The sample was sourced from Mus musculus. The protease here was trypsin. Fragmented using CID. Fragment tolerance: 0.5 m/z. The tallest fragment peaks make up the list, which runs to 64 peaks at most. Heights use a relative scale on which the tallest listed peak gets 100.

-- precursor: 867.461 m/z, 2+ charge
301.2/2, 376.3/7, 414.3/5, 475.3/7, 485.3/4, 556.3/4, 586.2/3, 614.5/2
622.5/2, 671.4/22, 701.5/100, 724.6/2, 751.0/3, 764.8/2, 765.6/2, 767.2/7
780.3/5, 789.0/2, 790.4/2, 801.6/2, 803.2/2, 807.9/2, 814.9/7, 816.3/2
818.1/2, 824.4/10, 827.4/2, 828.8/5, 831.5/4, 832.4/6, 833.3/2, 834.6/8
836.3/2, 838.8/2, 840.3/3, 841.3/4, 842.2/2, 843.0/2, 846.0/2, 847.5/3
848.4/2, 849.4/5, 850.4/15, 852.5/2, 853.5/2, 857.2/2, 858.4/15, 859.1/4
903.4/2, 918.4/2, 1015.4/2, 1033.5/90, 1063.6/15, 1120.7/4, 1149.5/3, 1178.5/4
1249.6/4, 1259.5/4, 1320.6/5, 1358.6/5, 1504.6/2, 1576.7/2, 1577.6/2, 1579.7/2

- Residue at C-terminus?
  K, that is, lysine.

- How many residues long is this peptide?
  Peptide length = 12 residues.

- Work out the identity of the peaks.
  376.3: y1 | 475.3: y2 | 701.5: y4 | 816.3: y5 | 903.4: y6 | 1063.6: y7 | 1178.5: y8 | 1249.6: y9 | 1320.6: y10 | 301.2: b1 | 414.3: b2 | 485.3: b3 | 556.3: b4 | 671.4: b5 | 831.5: b6 | 1033.5: b8 | 1259.5: b10 | 1358.6: b11 | 1015.4: b8-18 | 858.4: parent-18^2

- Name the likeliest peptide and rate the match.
  [TMT6plex]-ALAADC[Carbamidomethyl]SDPEVK[TMT6plex]
Est. probability: 0.99

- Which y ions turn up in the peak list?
  y1, y2, y4, y5, y6, y7, y8, y9 and y10.

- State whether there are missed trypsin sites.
  Missed sites: 0.

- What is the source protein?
  Armadillo repeat containing, X-linked 4 (Armcx4, E9PWM3), residues 2335 to 2346.